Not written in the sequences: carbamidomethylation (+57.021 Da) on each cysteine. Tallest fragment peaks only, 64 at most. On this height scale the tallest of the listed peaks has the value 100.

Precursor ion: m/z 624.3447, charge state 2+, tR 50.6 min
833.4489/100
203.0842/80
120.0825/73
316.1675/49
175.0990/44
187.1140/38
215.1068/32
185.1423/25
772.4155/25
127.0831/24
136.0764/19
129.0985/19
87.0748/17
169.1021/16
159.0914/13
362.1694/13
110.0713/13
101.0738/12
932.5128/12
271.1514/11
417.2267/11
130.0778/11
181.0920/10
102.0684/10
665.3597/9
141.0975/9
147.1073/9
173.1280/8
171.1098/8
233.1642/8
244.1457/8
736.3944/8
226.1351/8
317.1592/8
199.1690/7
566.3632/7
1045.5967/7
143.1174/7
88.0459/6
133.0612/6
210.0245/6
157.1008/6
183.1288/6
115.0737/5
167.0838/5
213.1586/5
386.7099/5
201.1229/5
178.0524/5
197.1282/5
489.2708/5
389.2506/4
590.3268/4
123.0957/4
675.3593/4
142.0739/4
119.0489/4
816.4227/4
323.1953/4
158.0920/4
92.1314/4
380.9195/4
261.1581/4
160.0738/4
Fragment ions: 389.25 (y_3 +TLR) | 665.36 (y_5 +FE) | 736.39 (y_6 +A) | 833.45 (y_7 +P) | 417.23 (y_7(2+)) | 932.51 (y_8 +V) | 1045.60 (y_9 +I) | 203.08 (b_2 +AM) | 316.17 (b_3 +I) | 158.09 (y_1-NH3) | 816.42 (y_7-NH3) | 120.08 (F immonium)
Matches:
  AMIVPAFETLR | 0.99
Elemental formula: C57H94N14O15S
Precursor error: +0.4 ppm
Intensity explained: 40%
Cleavages seen: 6 of 10
Protein match: Xylosyl- and glucuronyltransferase LARGE1 (Large1, Q9Z1M7)

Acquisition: Material from Mus musculus was analysed. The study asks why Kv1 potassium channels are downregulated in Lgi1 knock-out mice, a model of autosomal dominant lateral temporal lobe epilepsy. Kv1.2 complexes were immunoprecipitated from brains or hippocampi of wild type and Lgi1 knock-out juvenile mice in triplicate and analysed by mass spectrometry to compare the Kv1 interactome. The protease used was trypsin. For these measurements the instrument was Q Exactive.